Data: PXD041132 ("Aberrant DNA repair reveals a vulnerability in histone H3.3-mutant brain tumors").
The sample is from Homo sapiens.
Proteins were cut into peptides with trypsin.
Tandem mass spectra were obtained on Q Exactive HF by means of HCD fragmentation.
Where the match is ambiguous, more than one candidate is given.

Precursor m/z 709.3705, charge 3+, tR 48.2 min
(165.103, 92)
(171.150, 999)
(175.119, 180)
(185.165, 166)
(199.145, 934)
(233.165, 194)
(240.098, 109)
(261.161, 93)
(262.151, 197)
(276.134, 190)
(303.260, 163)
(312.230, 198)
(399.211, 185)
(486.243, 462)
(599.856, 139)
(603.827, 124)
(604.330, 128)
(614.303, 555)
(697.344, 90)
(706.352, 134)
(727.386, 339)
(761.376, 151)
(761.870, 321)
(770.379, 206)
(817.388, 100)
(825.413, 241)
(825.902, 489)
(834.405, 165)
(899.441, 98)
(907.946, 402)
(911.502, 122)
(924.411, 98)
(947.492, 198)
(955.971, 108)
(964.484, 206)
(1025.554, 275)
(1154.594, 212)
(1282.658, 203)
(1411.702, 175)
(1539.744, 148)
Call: VVIFQQEQENK(+56.03)IQSHSR 0.90
Modifications: propionylation on K11
Mass error: -0.9 ppm
Bond coverage: 15 of 16
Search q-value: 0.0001
From protein: Serine/threonine-protein phosphatase 2A 55 kDa regulatory subunit B alpha isoform (PPP2R2A, P63151)
Residues: 52-68
Protein's organism: Homo sapiens
Precursor neutral mass: 2125.090 Da
Interpreted peaks:
a2	171.150
y1	175.119
b2	199.145
int(IF-CO)	233.165
int(IF)	261.161
y2	262.151
int(FQ)	276.134
b3	312.230
y3	399.211
y4	486.243
y5	614.303
y11-H2O++	697.344
y11++	706.352
y6	727.386
y12-H2O++	761.376
y12-NH3++	761.870
y12++	770.379
y13-H2O++	825.413
y13-NH3++	825.902
y13++	834.405
y14-NH3++	899.441
y14++	907.946
y7	911.502
y15-NH3++	955.971
y15++	964.484
y8	1025.554
y9	1154.594
y10	1282.658
y11	1411.702
y12	1539.744